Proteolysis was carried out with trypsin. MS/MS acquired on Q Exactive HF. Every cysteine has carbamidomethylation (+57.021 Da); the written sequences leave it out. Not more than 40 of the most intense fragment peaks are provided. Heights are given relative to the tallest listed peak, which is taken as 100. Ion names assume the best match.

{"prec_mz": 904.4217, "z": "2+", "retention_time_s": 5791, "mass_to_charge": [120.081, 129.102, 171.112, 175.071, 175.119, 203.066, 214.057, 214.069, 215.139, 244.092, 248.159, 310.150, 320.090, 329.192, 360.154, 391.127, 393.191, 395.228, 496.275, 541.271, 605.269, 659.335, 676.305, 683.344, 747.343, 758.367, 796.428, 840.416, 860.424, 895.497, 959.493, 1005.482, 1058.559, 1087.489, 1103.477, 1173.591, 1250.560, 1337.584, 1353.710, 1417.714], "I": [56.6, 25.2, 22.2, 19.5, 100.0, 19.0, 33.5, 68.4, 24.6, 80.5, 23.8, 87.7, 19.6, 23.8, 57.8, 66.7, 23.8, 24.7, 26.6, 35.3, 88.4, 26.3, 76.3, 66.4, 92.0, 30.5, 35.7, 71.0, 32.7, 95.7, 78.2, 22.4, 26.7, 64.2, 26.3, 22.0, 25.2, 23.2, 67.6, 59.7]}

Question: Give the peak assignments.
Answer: 175.119 [y(1) +R]; 393.191 [y(3) +AM[+15.9949]]; 605.269 [y(5) +PD]; 676.305 [y(6) +A]; 747.343 [y(7) +A]; 860.424 [y(8) +I]; 959.493 [y(9) +V]; 1058.559 [y(10) +V]; 1173.591 [y(11) +D]; 1417.714 [y(13) +PF]; 244.092 [b(3) +AGD]; 391.127 [b(4) +M[+15.9949]]; 329.192 [y(3)-CH4SO]; 541.271 [y(5)-CH4SO]; 683.344 [y(7)-CH4SO]; 796.428 [y(8)-CH4SO]; 895.497 [y(9)-CH4SO]; 1353.710 [y(13)-CH4SO]; 320.090 [int. GDM[+15.9949]]; 360.154 [int. PFD]; 120.081 [Imm-F]

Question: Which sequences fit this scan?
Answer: AGDM[+15.9949]PFDVVIAAPDAM[+15.9949]R
Estimated confidence: secure